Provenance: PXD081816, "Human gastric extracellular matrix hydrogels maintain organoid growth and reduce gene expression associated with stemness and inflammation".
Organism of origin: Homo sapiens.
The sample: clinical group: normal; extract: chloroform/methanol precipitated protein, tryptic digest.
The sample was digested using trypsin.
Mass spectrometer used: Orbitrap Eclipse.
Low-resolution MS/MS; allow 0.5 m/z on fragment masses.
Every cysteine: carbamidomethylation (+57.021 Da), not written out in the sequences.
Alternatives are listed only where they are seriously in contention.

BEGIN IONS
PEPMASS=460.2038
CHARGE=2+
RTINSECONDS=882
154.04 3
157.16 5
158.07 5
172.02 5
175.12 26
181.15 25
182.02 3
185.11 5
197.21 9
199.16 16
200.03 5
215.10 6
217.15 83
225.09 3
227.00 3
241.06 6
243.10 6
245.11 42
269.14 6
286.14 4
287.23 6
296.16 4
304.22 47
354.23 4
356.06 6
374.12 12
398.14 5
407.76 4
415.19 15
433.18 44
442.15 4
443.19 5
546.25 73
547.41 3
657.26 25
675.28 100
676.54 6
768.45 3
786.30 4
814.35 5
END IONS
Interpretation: DEELEER
Confidence in the match: near certain, 99%
Modified residues: none
Formula: C36H58N10O18
Theoretical neutral mass: 918.3931 Da
Bonds covered: 5 of 6
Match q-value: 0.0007
Neutral mass: 918.393 Da
Order not fixed by the main ion series: D1-E2
Interpreted peaks: y5 = 675.28, a2 = 217.15, y4 = 546.25, y2 = 304.22, y3 = 433.18, b2 = 245.11, y1 = 175.12, y5-H2O = 657.26, y3-H2O = 415.19, b3 = 374.12, b3-H2O = 356.06, y2-NH3 = 287.23, y1-H2O = 157.16, y6-H2O = 786.30, y2-H2O = 286.14, b2-H2O = 227.00, y4+i = 547.41